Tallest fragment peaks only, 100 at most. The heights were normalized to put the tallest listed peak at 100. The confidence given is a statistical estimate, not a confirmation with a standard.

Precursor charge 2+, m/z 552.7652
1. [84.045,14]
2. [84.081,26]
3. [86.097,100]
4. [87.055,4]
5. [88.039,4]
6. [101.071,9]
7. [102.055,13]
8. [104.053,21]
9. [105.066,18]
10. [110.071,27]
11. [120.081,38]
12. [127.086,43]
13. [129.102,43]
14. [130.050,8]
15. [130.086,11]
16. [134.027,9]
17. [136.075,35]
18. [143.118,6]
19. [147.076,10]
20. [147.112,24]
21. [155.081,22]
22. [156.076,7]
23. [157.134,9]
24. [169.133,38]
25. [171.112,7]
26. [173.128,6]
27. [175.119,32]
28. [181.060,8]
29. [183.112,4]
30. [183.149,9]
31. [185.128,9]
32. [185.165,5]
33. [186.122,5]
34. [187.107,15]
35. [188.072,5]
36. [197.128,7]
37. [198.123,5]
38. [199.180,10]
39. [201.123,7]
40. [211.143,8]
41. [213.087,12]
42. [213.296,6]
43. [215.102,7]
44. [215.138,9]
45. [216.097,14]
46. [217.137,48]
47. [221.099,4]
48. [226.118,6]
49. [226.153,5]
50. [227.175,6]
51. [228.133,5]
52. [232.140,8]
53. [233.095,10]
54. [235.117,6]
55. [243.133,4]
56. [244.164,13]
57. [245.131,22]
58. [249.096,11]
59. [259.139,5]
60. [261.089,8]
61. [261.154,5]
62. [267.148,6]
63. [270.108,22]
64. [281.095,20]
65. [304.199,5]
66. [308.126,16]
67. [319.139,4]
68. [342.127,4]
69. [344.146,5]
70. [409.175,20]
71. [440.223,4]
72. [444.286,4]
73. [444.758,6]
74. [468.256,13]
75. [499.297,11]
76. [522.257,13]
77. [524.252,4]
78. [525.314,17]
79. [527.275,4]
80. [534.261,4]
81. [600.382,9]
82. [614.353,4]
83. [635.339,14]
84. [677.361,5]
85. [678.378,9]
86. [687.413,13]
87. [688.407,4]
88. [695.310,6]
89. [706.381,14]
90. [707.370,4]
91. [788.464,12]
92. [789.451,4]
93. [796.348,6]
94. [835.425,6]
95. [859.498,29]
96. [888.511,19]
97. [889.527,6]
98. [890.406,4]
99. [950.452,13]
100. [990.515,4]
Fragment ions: 147.112 y1 +K, 308.126 y2 +C[Carboxymethyl], 409.175 y3 +T, 522.257 y4 +L, 635.339 y5 +L, 706.381 y6 +A, 835.425 y7 +E, 950.452 y8 +D, 524.252 y9^2 +P, 155.081 b2 +GP, 270.108 b3 +D, 129.102 y1-H2O, 130.086 y1-NH3, 127.086 a2, 342.127 int(PDE), 84.045 immonium E-H2O, 84.081 immonium K-NH3, 86.097 immonium L/I, 88.039 immonium D, 102.055 immonium E
Interpretation: GPDEALLTC[Carboxymethyl]K [very high]
Modified residues: carboxymethylation on C9
Calculated mass: 1103.5169 Da
Bond coverage: 9 of 9
Observed mass: 1103.516 Da
Order taken from the database: none

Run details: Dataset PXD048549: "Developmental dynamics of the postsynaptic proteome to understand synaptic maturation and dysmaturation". Organisms in this study: Callithrix jacchus and Mus musculus. The protease here was trypsin. The mass spectrometer used was Q Exactive HF-X, with HCD as the fragmentation method.